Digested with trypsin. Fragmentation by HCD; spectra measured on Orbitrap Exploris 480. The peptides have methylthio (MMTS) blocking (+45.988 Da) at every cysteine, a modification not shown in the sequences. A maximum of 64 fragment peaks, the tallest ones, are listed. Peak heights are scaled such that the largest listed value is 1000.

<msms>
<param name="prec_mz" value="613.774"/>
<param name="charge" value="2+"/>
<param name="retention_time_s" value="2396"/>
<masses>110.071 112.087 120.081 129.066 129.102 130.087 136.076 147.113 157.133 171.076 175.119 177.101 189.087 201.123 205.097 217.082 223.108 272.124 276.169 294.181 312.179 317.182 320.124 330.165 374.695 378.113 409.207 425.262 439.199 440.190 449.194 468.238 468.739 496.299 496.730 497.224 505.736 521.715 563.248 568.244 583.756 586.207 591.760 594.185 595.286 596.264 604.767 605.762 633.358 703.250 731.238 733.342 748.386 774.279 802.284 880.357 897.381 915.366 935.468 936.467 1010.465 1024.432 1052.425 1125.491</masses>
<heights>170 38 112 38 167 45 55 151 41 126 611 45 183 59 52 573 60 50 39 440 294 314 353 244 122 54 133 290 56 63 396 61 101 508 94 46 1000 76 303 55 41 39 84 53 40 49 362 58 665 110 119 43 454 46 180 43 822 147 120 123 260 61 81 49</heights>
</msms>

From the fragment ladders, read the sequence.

The precursor ion at m/z 613.774 carries charge 2+, so its neutral mass is 1225.533 Da.

y series | from C-terminus | start H2O + H+ (19.018):
y1 175.119: +156.101 = R
y2 312.179: +137.060 = H
y3 425.262: +113.083 = L/I
y4 496.299: +71.037 = A
y5 633.358: +137.059 = H
y6 748.386: +115.028 = D
y7 897.381: +148.995 = C(+45.99)
y8 1010.465: +113.084 = L/I
y9 1125.491: +115.026 = D
End of the y ladder to MH+: 101.05 = T

Beginning at a proton (1.007), read the b ions from the N-terminus:
b2 217.082: +216.075 = possibly D + T, or E + S (order not shown)
b3 330.165: +113.083 = L/I
b5 594.185: +264.020 = possibly C(+45.99) + D (order not shown)
b7 802.284: +208.099 = possibly A + H (order not shown)
b8 915.366: +113.082 = L/I
b9 1052.425: +137.059 = H
Step from the last b ion to MH+ less water: 156.11 = R

It matches TDLCDHALHR, which is 1225.533 Da by calculation. The ladders do not distinguish L from I.

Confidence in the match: 99%
Ions assigned: 175.119 [y1 +R], 312.179 [y2 +H], 425.262 [y3 +L], 496.299 [y4 +A], 633.358 [y5 +H], 317.182 [y5++], 748.386 [y6 +D], 374.695 [y6++], 897.381 [y7 +C], 449.194 [y7++], 1010.465 [y8 +L], 505.736 [y8++], 1125.491 [y9 +D], 563.248 [y9++], 217.082 [b2 +TD], 330.165 [b3 +L], 594.185 [b5 +CD], 802.284 [b7 +HA], 915.366 [b8 +L], 1052.425 [b9 +H], 880.357 [y7-NH3], 440.190 [y7-H2O++], 496.730 [y8-H2O++], 497.224 [y8-NH3++], 189.087 [a2], 1024.432 [a9], 604.767 [precursor-H2O++], 378.113 [int. DLC], 110.071 [imm(H)], 112.087 [imm(R-NH3)]